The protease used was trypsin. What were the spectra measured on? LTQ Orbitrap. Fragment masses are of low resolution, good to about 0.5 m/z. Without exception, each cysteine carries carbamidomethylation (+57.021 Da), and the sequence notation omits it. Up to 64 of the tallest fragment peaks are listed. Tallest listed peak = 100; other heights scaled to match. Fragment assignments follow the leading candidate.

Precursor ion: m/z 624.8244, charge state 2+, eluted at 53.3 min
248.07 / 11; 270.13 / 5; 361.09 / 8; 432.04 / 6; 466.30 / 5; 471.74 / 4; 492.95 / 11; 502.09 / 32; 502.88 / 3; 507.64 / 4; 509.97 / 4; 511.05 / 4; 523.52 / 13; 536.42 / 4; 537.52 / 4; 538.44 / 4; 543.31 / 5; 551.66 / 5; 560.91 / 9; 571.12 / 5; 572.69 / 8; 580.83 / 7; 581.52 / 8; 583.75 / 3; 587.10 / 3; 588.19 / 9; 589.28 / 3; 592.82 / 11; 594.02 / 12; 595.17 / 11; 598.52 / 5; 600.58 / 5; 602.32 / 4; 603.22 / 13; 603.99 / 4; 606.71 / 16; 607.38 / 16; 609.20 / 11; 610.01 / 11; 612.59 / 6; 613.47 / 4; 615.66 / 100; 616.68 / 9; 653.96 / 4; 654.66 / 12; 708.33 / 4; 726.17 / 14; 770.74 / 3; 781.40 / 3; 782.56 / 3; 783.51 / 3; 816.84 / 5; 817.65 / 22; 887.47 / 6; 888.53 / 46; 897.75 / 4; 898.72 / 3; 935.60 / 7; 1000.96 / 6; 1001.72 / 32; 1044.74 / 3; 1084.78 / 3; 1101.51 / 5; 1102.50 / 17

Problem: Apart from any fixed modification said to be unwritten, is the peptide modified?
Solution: Yes (a heavy SILAC label on K11).

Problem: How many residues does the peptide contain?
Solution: Number of residues: 11.

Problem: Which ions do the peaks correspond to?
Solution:
ion	m/z
b2	248.07
b3	361.09
y4	466.30
y5	523.52
y10²⁺	581.52
precursor-H2O²⁺	615.66
y6	654.66
b6-H2O	708.33
b6	726.17
b7	783.51
y7	817.65
y8	888.53
y9	1001.72

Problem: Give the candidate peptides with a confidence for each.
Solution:
1. SCIAYMGTLVK[Label:13C(6)] - 99%

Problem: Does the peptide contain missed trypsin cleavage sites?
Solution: No missed sites.

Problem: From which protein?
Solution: Calcium-transporting ATPase 1 (PMR1, P13586), residues 235 to 245.